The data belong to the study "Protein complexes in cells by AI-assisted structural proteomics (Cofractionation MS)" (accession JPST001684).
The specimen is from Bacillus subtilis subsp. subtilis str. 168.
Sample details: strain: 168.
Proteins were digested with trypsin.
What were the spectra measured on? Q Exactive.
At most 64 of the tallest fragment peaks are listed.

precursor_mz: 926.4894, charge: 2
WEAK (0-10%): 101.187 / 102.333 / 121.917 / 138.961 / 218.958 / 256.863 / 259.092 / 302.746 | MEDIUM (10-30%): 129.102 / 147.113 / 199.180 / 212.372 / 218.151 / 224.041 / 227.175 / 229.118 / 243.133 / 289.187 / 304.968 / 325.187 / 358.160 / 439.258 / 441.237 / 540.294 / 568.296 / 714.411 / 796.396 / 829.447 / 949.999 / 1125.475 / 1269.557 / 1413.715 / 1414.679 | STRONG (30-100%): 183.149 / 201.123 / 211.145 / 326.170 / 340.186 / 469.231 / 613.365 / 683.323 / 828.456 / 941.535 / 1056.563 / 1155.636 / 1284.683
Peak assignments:
147.113 → y1 +K
218.151 → y2 +A
289.187 → y3 +A
613.365 → y6 +PVQ
714.411 → y7 +T
828.456 → y8 +N
941.535 → y9 +I
1056.563 → y10 +D
1155.636 → y11 +V
1284.683 → y12 +E
1413.715 → y13 +E
229.118 → b2 +DL
326.170 → b3 +P
439.258 → b4 +L
568.296 → b5 +E
796.396 → b7 +EV
129.102 → y1-H2O
201.123 → a2
183.149 → int. LP-CO
211.145 → int. LP
243.133 → int. LE
259.092 → int. EE
325.187 → int. PVQ
340.186 → int. PLE
358.160 → int. EEV
469.231 → int. PLEE
683.323 → int. PLEEVD
Best match: DLPLEEVDINTPVQAAK
Certainty: very high, 99%
Calculated monoisotopic mass: 1850.9626 Da; Error: +0.9 ppm; Matched intensity: 83%; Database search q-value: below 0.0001; Neutral mass: 1850.964 Da; Residues the ladder does not order: D1-L2, P12-Q14